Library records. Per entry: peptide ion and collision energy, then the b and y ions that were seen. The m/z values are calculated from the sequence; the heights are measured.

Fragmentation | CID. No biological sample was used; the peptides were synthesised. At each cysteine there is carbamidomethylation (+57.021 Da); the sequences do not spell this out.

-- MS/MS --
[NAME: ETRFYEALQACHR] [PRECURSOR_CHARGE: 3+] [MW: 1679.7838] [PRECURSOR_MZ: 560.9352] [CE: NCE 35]
    Ion m/z  Height [%]         Ion
    175.119           5          y1
    236.608           2      y3(2+)
    272.126           7      y4(2+)
    312.178           9          y2
    336.156           8      y5(2+)
    387.199           2          b3
    392.698          17      y6(2+)
    413.690           2      b6(2+)
    428.216          22      y7(2+)
    449.209          12      b7(2+)
    472.209          37          y3
    492.738           3      y8(2+)
    505.751          12      b8(2+)
    534.267           3          b4
    543.246         100          y4
    569.780           4      b9(2+)
    574.269           2      y9(2+)
    605.299           7     b10(2+)
    647.803           3     y10(2+)
    671.304          89          y5
    697.330           8          b5
    753.843          13     b12(2+)
    784.388          12          y6
    826.373          23          b6
    855.425           4          y7
    897.410          61          b7
   1010.494          23          b8
   1138.553           3          b9
   1209.590           1         b10

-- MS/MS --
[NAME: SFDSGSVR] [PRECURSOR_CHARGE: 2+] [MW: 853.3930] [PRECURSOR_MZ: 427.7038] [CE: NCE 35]
    Ion m/z  Height [%]         Ion
    175.119           1          y1
    235.108          36          b2
    350.135          21          b3
    361.219           6          y3
    384.188           4      y7(2+)
    418.241          50          y4
    437.167           5          b4
    494.188           1          b5
    505.273          20          y5
    620.300         100          y6

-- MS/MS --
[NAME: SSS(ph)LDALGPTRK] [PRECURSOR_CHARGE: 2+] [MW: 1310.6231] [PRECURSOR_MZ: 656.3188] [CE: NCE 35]
    Ion m/z  Height [%]         Ion
    303.214           3          y2
    336.214           1      y6(2+)
    342.070          11          b3
    371.732          13      y7(2+)
    429.246           6      y8(2+)
    455.154           5          b4
    485.788          80      y9(2+)
    501.314          28          y4
    558.336         100          y5
    569.287          37     y10(2+)
    570.181          36          b5
    583.266          30     b11(2+)
    612.803          10     y11(2+)
    641.218           3          b6
    671.420          29          y6
    742.457          79          y7
    754.302           8          b7
    811.323           3          b8
    857.484          21          y8
    970.568          38          y9
   1009.424           1         b10
   1165.525           6         b11

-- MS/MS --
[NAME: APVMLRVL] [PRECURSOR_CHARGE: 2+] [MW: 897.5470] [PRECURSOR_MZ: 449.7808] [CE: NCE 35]
    Ion m/z  Height [%]         Ion
    169.097          17          b2
    231.170           8          y2
    268.166          16          b3
    334.699           8      b6(2+)
    365.736          16      y6(2+)
    384.233          19      b7(2+)
    387.271          13          y3
    399.206          11          b4
    414.262         100      y7(2+)
    500.355          43          y4
    512.290           6          b5
    631.396          60          y5
    668.391           8          b6
    730.464          41          y6
    767.460           7          b7
    827.517           1          y7

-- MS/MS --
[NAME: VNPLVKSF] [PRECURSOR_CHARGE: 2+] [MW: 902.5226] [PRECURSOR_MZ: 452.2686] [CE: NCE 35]
    Ion m/z  Height [%]         Ion
    166.086           5          y1
    214.119          38          b2
    253.118           3          y2
    345.713          57      y6(2+)
    369.729           3      b7(2+)
    381.213           4          y3
    402.734           4      y7(2+)
    424.255           3          b4
    480.282           4          y4
    523.324           3          b5
    593.366           2          y5
    690.419         100          y6
    738.451           3          b7

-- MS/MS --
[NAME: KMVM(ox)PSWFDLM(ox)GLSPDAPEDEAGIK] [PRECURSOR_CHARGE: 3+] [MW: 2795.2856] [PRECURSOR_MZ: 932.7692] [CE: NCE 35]
    Ion m/z  Height [%]         Ion
    359.211           2          b3
    388.255           2          y4
    429.714           2      y8(2+)
    465.232           2      y9(2+)
    506.247          11          b4
    517.298           3          y5
    522.746           2     y10(2+)
    569.757           2      b9(2+)
    571.272          31     y11(2+)
    614.788          19     y12(2+)
    626.299           2     b10(2+)
    632.325           3          y6
    671.330           3     y13(2+)
    690.331           3          b6
    699.841          12     y14(2+)
    728.327           8     b12(2+)
    761.368           3          y7
    773.359           5     y15(2+)
    784.869          31     b13(2+)
    828.385          74     b14(2+)
    829.901          24     y16(2+)
    858.420          39          y8
    876.411          11          b7
    887.414           3     y17(2+)
    960.948           9     y18(2+)
    969.944          21     b17(2+)
   1018.470           2     b18(2+)
   1023.479           3          b8
   1044.484           8         y10
   1082.991           2     b19(2+)
   1097.504           3     y20(2+)
   1138.506           7          b9
   1140.505           4     b20(2+)
   1141.537         100         y11
   1146.031           7     y21(2+)
   1205.026           4     b21(2+)
   1219.548           3     y22(2+)
   1228.569          50         y12
   1240.545           4     b22(2+)
   1251.590           3         b10
   1269.055           3     b23(2+)
   1325.597          12     b24(2+)
   1334.603           3     y24(2+)
   1341.653           2         y13
   1398.625           9         b11
   1455.647           1         b12
   1568.731           7         b13
   1655.763          10         b14

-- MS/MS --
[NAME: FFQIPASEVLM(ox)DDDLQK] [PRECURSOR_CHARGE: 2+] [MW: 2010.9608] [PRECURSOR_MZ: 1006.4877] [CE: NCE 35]
    Ion m/z  Height [%]         Ion
    295.144           1          b2
    423.203          21          b3
    503.282           2          y4
    536.287          12          b4
    618.309           2          y5
    704.377           1          b6
    733.336           6          y6
    738.848          10     y13(2+)
    791.409           2          b7
    795.390           6     y14(2+)
    859.419           3     y15(2+)
    880.372           8          y7
    920.451           3          b8
    993.456           9          y8
   1019.520           3          b9
   1092.524           8          y9
   1132.604           4         b10
   1221.567           5         y10
   1279.639           3         b11
   1308.599           6         y11
   1379.636           3         y12
   1394.666           1         b12
   1476.689         100         y13
   1589.773           7         y14
   1737.804           1         b15
   1865.863           1         b16

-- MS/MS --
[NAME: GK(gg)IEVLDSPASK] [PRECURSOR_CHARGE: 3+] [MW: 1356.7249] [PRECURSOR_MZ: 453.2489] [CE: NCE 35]
    Ion m/z  Height [%]         Ion
    147.113           2          y1
    201.621           1      y4(2+)
    234.145           1          y2
    245.137           2      y5(2+)
    271.650           2      b4(2+)
    300.167           6          b2
    302.650           6      y6(2+)
    305.182           1          y3
    321.184          12      b5(2+)
    359.193          32      y7(2+)
    377.727         100      b6(2+)
    402.235          11          y4
    408.727          11      y8(2+)
    413.251           6          b3
    435.240          32      b7(2+)
    473.248           3      y9(2+)
    478.756           7      b8(2+)
    489.267          19          y5
    527.282           7      b9(2+)
    529.790           6     y10(2+)
    542.293          14          b4
    562.801           2     b10(2+)
    604.294          95          y6
    606.317           6     b11(2+)
    641.362          60          b5
    650.859           2     y11(2+)
    717.378          13          y7
    754.446           4          b6
    816.446           2          y8

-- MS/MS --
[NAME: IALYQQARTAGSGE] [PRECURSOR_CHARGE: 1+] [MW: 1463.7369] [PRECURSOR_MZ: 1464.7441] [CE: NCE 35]
    Ion m/z  Height [%]         Ion
    461.276           3          b4
    521.220           2          y6
    589.334           8          b5
    677.321          18          y7
    717.393          12          b6
    748.358          35          y8
    788.430          36          b7
    876.417          12          y9
    944.531         100          b8
   1004.476          12         y10
   1045.579          21          b9
   1167.539          40         y11
   1280.623          40         y12
   1317.691          12         b13
   1351.660           7         y13